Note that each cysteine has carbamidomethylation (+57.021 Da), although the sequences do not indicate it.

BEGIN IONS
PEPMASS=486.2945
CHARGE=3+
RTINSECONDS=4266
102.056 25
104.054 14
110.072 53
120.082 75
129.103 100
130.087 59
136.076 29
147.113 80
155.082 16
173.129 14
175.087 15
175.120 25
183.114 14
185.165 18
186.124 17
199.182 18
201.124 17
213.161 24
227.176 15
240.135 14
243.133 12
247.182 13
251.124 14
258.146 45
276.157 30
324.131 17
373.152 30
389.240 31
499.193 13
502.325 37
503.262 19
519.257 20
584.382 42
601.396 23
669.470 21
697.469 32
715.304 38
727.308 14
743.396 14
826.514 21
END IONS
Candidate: LGKLDESLVLLEK
How sure: firm
Mods: none
Calculated monoisotopic mass: 1455.8548 Da
Explained intensity: 39%
Protein match: Exported protein (KsCSTR_03850, Q1PXV0)
Protein's organism: Kuenenia stuttgartiensis
Order not shown by the fragments: L1-S7
Marked peaks: [(147.11, "y1"), (276.16, "y2"), (389.24, "y3"), (502.33, "y4"), (601.40, "y5"), (743.40, "b7"), (129.10, "y1-H2O"), (130.09, "y1-NH3"), (258.15, "y2-H2O"), (102.06, "immonium E")]

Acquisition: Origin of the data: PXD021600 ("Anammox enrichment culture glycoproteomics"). Species listed for the study: Candidatus Kuenenia stuttgartensis and Candidatus Brocadia sapporoensis. Recorded for this sample: material: enrichment culture biomass. The proteins were cleaved with trypsin. Measured on Q Exactive (HCD).